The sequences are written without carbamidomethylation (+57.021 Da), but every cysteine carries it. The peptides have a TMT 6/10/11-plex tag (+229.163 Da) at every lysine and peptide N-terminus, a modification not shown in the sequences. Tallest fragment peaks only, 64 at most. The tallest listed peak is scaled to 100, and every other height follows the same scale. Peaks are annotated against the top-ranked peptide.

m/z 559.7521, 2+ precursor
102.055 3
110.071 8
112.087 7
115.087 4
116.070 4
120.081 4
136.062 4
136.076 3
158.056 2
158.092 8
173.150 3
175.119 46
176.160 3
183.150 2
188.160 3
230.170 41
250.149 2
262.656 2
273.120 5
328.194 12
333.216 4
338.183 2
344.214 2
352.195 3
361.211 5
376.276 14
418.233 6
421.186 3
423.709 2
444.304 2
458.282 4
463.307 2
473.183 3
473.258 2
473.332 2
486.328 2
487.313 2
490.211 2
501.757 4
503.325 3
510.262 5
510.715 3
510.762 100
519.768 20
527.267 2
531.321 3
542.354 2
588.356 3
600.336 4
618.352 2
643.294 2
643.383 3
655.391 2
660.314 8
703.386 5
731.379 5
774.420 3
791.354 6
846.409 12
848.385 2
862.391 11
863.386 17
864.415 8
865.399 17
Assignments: imm. R-NH3 at 112.087; y1-NH3 at 158.092; y1 at 175.119; whole tag at 230.170; y2-NH3 at 273.120; a1 at 333.216; b1 at 361.211; b2 at 418.233; y3 at 421.186; y4-H3PO4 at 490.211; a3 at 503.325; precursor-H3PO4++ at 510.762; b3 at 531.321; b4-H3PO4 at 600.336; y6-H3PO4 at 660.314; b5-H3PO4 at 731.379; b6-H3PO4 at 846.409
Proposed sequence: MGLS[+79.9663]MDR
Posterior probability: 99%
Mods: phosphorylation on S4
Formula: C39[13C]4H77N11[15N]O16PS2
Calculated monoisotopic mass: 1117.4864 Da
Mass error: +2.9 ppm
Intensity explained: 55%
Bond coverage: 5 of 6
Measured neutral mass: 1117.490 Da
Residues whose order the peaks leave open: M5-D6

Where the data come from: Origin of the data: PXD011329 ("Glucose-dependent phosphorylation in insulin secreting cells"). Organism(s): Rattus norvegicus. Sample details: strain: INS-1E; material: cell lysate; medium: Krebs-Ringer bicarbonate HEPES buffer; extract: TiO2 phosphopeptide-enriched; multiplexed conditions: high glucose 16.7 mM and low glucose 2.5 mM at 5, 30 and 60 min. The peptides come from proteins digested with trypsin. MS/MS acquired on LTQ Orbitrap Elite.